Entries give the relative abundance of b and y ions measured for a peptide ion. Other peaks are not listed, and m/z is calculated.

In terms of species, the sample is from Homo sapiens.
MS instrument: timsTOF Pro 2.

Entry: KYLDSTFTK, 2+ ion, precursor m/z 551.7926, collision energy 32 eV
974.483	74% y(8)
956.472	42% b(8)
811.420	100% y(7)
698.336	20% y(6)
583.309	42% y(5)
405.250	58% b(3)
248.160	42% y(2)

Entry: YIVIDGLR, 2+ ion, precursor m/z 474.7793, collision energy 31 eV
785.488	6% y(7)
672.404	100% y(6)
573.336	43% y(5)
460.251	42% y(4)
376.223	29% b(3)
345.224	60% y(3)
277.155	51% b(2)

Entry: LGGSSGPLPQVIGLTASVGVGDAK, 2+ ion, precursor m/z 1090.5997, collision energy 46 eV
1511.843	23% y(16)
1448.811	11% b(16)
1377.774	46% b(15)
1286.731	49% y(14)
1276.726	26% b(14)
1187.663	24% y(13)
1163.642	39% b(13)
1106.620	29% b(12)
1074.579	59% y(12)
993.536	15% b(11)
904.473	11% y(10)
894.468	32% b(10)
803.426	14% y(9)
732.389	90% y(8)
669.357	56% b(8)
645.357	23% y(7)
546.288	54% y(6)
489.267	26% y(5)
402.198	61% b(5)
390.198	61% y(4)
333.177	14% y(3)
218.150	100% y(2)

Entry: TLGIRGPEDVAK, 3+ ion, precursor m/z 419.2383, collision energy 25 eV
824.462	15% b(8)
658.341	12% y(6)
577.830	100% y(11)²⁺
521.288	57% y(10)²⁺
470.248	12% b(9)²⁺
432.245	82% y(4)
317.218	10% y(3)

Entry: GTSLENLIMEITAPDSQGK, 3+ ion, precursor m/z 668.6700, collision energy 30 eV
1201.613	75% b(11)
1176.557	16% y(11)
1045.516	30% y(10)
916.473	33% y(9)
828.446	100% b(8)
803.389	19% y(8)
715.362	16% b(7)
702.342	33% y(7)
631.305	97% y(6)
488.235	39% b(5)
359.193	69% b(4)
332.193	87% y(3)

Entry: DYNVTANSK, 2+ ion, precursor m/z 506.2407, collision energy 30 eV
896.447	5% y(8)
733.384	36% y(7)
664.294	3% b(6)
619.341	31% y(6)
593.257	3% b(5)
520.273	100% y(5)
492.209	14% b(4)
419.225	43% y(4)
393.140	23% b(3)
348.188	22% y(3)
279.098	23% b(2)
234.145	7% y(2)

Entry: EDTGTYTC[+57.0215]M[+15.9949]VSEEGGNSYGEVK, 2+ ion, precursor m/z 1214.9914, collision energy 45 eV
1661.678	40% y(15)
1501.647	13% y(14)
1354.612	10% y(13)
1255.544	45% y(12)
1174.439	51% b(10)
1168.512	24% y(11)
1075.371	10% b(9)
1039.469	28% y(10)
910.427	11% y(9)
853.405	26% y(8)
768.305	100% b(7)
667.257	59% b(6)
595.309	33% y(5)
504.194	41% b(5)
432.245	27% y(4)

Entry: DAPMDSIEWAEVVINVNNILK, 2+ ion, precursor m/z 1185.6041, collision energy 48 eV
1640.901	15% y(14)
1443.646	36% b(13)
1116.467	16% b(10)
1045.430	41% b(9)
1026.631	61% y(9)
859.350	84% b(8)
700.435	13% y(6)
601.367	100% y(5)
530.192	81% b(5)
487.324	29% y(4)

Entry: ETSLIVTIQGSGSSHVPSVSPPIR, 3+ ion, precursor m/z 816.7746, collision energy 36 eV
1693.875	31% b(17)
1009.555	74% y(20)²⁺
953.013	34% y(19)²⁺
903.479	77% y(18)²⁺
852.955	86% y(17)²⁺
852.494	65% y(8)
796.413	100% y(16)²⁺
732.384	45% y(15)²⁺
703.873	77% y(14)²⁺
544.298	15% b(5)
431.214	34% b(4)

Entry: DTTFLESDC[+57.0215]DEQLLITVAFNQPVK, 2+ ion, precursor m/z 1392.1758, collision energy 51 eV
1116.641	67% y(10)
1003.557	64% y(9)
909.384	29% b(8)
902.509	35% y(8)
803.441	67% y(7)
732.404	58% y(6)
707.325	15% b(6)
585.336	56% y(5)
578.282	38% b(5)
343.234	100% y(3)

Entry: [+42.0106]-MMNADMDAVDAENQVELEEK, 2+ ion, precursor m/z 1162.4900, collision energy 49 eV
1588.734	40% y(14)
1473.707	30% y(13)
1402.670	91% y(12)
1303.601	60% y(11)
1188.574	40% y(10)
1136.406	36% b(10)
1117.537	26% y(9)
1021.379	40% b(9)
988.495	58% y(8)
922.310	36% b(8)
874.452	64% y(7)
851.273	38% b(7)
746.393	79% y(6)
736.246	90% b(6)
647.325	56% y(5)
605.206	100% b(5)
518.282	49% y(4)
490.179	86% b(4)
419.142	55% b(3)
405.198	30% y(3)
276.155	40% y(2)

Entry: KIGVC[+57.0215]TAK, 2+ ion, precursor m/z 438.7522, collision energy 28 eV
748.402	35% y(7)
730.392	14% b(7)
659.354	19% b(6)
635.318	100% y(6)
578.297	23% y(5)
558.307	10% b(5)
479.228	49% y(4)
398.276	11% b(4)
319.198	30% y(3)
242.186	16% b(2)
218.150	14% y(2)